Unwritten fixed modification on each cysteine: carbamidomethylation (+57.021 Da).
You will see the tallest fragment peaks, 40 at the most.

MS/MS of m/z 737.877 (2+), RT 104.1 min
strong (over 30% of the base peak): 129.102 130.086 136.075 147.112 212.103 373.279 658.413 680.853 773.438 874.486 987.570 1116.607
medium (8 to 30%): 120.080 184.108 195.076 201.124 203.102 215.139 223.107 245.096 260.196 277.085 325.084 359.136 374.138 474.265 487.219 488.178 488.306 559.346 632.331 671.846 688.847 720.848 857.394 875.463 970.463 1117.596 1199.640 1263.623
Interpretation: NPM[+15.9949]ELTDVADLLK - 0.99
Formula: C63H107N15O23S | Monoisotopic mass: 1473.7385 Da | Bond coverage: 12 of 12 | Source protein: Aspartate--tRNA ligase (aspS, P21889) | Position in protein: 288-300 | Neutral mass: 1473.739 Da
Annotation: y1-H2O 129.102, y1-NH3 130.086, y1 147.112, a2 184.108, b2-NH3 195.076, b2 212.103, LT internal 215.139, PM[+15.9949] internal 245.096, y2 260.196, M[+15.9949]E internal 277.085, b3 359.136, y3 373.279, PM[+15.9949]E internal 374.138, PM[+15.9949]EL internal 487.219, b4 488.178, y4 488.306, y5 559.346, y11²⁺ 632.331, y6 658.413, y12-H2O²⁺ 671.846, y12²⁺ 680.853, y7 773.438, y8 874.486, y9 987.570, y10 1116.607

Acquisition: Taxon: Escherichia coli. Recorded for this sample: strain: K-12; material: cell pellet; medium: M9 minimal medium with glucose. For digestion, trypsin was used. Acquired on Q Exactive Plus with HCD.